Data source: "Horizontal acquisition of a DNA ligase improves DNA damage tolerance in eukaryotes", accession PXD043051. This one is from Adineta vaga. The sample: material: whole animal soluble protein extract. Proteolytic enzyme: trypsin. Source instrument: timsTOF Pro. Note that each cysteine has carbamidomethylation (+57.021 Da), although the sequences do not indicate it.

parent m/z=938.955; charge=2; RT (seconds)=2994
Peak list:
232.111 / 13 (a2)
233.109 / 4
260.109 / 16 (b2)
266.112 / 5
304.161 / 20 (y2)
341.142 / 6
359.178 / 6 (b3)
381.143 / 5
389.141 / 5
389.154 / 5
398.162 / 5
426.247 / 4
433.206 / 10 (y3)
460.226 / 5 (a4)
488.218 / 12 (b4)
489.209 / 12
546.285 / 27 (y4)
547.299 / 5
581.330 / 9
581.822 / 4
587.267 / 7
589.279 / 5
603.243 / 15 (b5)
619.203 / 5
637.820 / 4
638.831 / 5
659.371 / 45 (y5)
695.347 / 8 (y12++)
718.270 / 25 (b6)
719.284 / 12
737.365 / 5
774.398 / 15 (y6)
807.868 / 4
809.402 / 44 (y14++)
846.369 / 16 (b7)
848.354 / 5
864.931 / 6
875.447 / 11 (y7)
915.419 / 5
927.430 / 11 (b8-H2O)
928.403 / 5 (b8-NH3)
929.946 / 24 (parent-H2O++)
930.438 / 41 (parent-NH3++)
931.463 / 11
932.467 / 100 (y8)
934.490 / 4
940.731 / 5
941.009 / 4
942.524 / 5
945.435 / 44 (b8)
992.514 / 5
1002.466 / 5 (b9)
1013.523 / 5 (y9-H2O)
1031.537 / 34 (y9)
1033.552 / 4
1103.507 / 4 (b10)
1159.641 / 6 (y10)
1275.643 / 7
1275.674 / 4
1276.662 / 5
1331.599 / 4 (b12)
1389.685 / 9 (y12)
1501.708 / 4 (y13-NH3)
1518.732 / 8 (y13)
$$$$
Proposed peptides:
1) CVVEDDKVGTDLLEER, 0.99
Modified residues: only the fixed ones
Elemental formula: C77H129N21O31S
Calculated monoisotopic mass: 1875.8884 Da
Explained intensity: 76%
Backbone bonds with an ion: 13 of 15